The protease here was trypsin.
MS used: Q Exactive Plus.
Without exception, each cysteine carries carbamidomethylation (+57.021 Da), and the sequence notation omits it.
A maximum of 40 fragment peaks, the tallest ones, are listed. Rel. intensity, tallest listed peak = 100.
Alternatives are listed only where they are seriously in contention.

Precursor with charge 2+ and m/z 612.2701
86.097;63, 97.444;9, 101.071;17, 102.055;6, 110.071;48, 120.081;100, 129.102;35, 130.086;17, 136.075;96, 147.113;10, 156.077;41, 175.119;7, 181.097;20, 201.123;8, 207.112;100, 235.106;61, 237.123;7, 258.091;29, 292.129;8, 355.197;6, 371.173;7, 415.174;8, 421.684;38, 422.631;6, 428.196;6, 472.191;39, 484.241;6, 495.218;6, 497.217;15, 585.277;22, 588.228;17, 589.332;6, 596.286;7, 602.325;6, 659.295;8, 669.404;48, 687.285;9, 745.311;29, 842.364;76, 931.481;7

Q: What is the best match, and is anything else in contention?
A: AYFPCIGCVH - 99%

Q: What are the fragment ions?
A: 86.097 -> immonium L/I, 110.071 -> immonium H, 120.081 -> immonium F, 136.075 -> immonium Y, 156.077 -> y1, 207.112 -> a2, 235.106 -> b2, 258.091 -> internal PC, 371.173 -> internal PCI, 415.174 -> y3, 421.684 -> y7(2+), 428.196 -> internal PCIG, 472.191 -> y4, 495.218 -> y8(2+), 585.277 -> y5, 588.228 -> internal PCIGC, 745.311 -> y6, 842.364 -> y7

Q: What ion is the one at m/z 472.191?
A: It is y4 at m/z 472.191: the last 4 residues (GCVH), charge 1+.

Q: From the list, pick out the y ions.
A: y1, y3, y4, y5, y6, y7 and y8.